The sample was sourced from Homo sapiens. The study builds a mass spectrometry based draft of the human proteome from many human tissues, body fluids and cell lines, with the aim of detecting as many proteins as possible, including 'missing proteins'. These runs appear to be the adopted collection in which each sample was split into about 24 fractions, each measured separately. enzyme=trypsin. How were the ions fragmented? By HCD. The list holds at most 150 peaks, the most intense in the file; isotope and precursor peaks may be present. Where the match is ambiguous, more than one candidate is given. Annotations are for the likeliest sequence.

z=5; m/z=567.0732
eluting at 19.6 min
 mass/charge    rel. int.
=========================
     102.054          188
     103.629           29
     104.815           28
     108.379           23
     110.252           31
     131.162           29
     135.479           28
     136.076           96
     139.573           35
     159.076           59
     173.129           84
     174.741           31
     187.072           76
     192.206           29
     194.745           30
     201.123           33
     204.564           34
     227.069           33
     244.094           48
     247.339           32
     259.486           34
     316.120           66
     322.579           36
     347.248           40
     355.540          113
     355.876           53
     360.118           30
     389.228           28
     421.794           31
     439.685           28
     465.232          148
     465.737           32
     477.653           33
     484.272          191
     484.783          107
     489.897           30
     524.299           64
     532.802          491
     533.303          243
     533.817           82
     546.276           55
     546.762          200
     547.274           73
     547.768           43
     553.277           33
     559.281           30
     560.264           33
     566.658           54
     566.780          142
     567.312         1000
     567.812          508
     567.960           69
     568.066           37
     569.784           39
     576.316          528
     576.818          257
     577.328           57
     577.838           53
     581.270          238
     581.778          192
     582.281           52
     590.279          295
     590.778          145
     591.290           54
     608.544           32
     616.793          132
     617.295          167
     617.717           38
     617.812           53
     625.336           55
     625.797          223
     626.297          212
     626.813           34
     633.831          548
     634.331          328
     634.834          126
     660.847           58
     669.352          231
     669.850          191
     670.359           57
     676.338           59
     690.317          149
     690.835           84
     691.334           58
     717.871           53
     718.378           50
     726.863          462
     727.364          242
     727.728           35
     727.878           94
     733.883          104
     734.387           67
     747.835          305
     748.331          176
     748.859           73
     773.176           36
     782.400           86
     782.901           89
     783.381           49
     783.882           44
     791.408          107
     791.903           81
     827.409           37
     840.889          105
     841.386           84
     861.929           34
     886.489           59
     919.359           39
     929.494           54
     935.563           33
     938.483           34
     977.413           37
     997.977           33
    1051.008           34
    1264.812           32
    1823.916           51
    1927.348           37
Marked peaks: {"484.272": "y8(2+)", "532.802": "y9(2+)", "355.540": "y9(3+)", "576.316": "y10(2+)", "633.831": "y11(2+)", "669.352": "y12(2+)", "726.863": "y13(2+)", "201.123": "b2", "782.400": "b8", "465.232": "b9(2+)", "546.762": "b10(2+)", "590.279": "b11(2+)", "625.797": "b12(2+)", "690.317": "b13(2+)", "747.835": "b14(2+)", "524.299": "y9-NH3(2+)", "660.847": "y12-NH3(2+)", "717.871": "y13-H2O(2+)", "581.270": "b11-H2O(2+)", "616.793": "b12-H2O(2+)", "617.295": "b12-NH3(2+)", "173.129": "a2", "159.076": "internal SA", "187.072": "internal DA", "102.054": "Imm-E", "136.076": "Imm-Y", "355.876": "y9(3+) isotope", "465.737": "b9(2+) isotope", "533.303": "y9(2+) isotope", "576.818": "y10(2+) isotope", "590.778": "b11(2+) isotope", "626.297": "b12(2+) isotope", "634.331": "y11(2+) isotope", "634.834": "y11(2+) 2nd isotope", "669.850": "y12(2+) isotope", "718.378": "y13-H2O(2+) isotope", "727.364": "y13(2+) isotope", "748.331": "b14(2+) isotope"}
Putative peptide: SLSHRSGGFYSAEDADSPPERGQRPK (0.90)
Mods: none | Elemental formula: C119H183N39O42 | Monoisotopic mass: 2830.3383 Da | Mass error: -3.1 ppm | Organism: Homo sapiens | Measured neutral mass: 2830.330 Da